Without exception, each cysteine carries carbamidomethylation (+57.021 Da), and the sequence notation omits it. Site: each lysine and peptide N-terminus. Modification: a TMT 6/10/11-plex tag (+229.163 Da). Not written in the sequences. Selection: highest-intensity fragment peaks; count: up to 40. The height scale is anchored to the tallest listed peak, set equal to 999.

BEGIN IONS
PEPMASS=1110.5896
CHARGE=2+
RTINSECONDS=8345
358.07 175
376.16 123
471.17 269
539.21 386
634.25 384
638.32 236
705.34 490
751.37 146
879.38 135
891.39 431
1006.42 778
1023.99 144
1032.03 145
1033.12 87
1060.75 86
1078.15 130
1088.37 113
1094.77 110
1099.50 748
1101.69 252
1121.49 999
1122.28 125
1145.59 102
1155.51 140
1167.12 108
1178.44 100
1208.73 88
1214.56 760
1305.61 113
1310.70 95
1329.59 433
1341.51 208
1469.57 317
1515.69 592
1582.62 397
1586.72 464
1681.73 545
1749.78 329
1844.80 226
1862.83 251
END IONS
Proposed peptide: QLYAWDDGYQIVYK (99%)
Modified residues: only the fixed ones
Theoretical neutral mass: 2219.1669 Da
Explained intensity: 87%
Protein match: Olfactomedin-like protein 3 (OLFML3, Q9NRN5)
Residues whose order the peaks leave open: none
Marked peaks: y1 +K = 376.16, y2 +Y = 539.21, y3 +V = 638.32, y4 +I = 751.37, y5 +Q = 879.38, y7 +GY = 1099.50, y8 +D = 1214.56, y9 +D = 1329.59, y10 +W = 1515.69, y11 +A = 1586.72, y12 +Y = 1749.78, y13 +L = 1862.83, b1 +Q = 358.07, b2 +L = 471.17, b3 +Y = 634.25, b4 +A = 705.34, b5 +W = 891.39, b6 +D = 1006.42, b7 +D = 1121.49, b8 +G = 1178.44, b9 +Y = 1341.51, b10 +Q = 1469.57, b11 +I = 1582.62, b12 +V = 1681.73, b13 +Y = 1844.80, precursor-H2O²⁺ = 1101.69

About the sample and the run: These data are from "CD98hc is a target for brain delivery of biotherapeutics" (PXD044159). Species of origin: Homo sapiens. Brain capillaries lysed in DDM buffer, sonicated, reduced/alkylated, TCA-precipitated, LysC/trypsin digested, TMT 10-plex labelled, pooled, high-pH reversed-phase fractionated into 8 fractions; LC-MS2/MS3 on Orbitrap Fusion. For digestion, trypsin was used. MS2 spectra: CID, acquired on Orbitrap Fusion. Expect fragment mass errors of up to 0.5 m/z.